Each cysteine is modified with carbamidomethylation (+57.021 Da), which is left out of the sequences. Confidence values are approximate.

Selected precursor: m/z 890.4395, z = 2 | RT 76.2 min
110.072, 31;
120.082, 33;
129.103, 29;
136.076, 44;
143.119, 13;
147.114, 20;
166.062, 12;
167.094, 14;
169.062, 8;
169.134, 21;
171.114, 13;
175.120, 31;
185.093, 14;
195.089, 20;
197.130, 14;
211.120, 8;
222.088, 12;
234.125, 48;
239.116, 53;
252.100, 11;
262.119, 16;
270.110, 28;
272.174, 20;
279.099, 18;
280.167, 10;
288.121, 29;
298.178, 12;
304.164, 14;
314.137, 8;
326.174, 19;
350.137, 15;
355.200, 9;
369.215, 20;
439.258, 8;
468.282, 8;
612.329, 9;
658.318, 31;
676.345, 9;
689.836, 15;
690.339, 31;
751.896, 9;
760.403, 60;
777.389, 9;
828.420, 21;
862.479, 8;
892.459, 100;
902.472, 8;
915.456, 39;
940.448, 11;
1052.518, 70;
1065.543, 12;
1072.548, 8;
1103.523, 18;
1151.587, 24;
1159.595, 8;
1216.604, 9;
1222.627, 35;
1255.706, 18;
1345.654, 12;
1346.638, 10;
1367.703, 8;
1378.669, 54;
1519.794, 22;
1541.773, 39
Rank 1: THPVEIYYTPEFQR
Posterior probability: 99%
PTMs: none; Monoisotopic mass: 1778.8628 Da; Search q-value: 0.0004; Protein match: RNA helicase (CAALFM_C301560WA, Q5AJA5); Measured neutral mass: 1778.864 Da
Assignments:
110.07 imm(H)
120.08 imm(F)
136.08 imm(Y)
175.12 y1
211.12 a2
239.12 b2
326.17 internal PVE
439.26 internal PVEI
676.35 y5
777.39 y6
1103.52 y8
1216.60 y9
1345.65 y10
1541.77 y12

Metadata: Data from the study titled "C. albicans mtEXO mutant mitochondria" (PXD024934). Organism of origin: Candida albicans. The sample: material: isolated mitochondria; extract: FASP trypsin digest. The digest was prepared with trypsin. Data were collected with HCD fragmentation on LTQ Orbitrap Elite.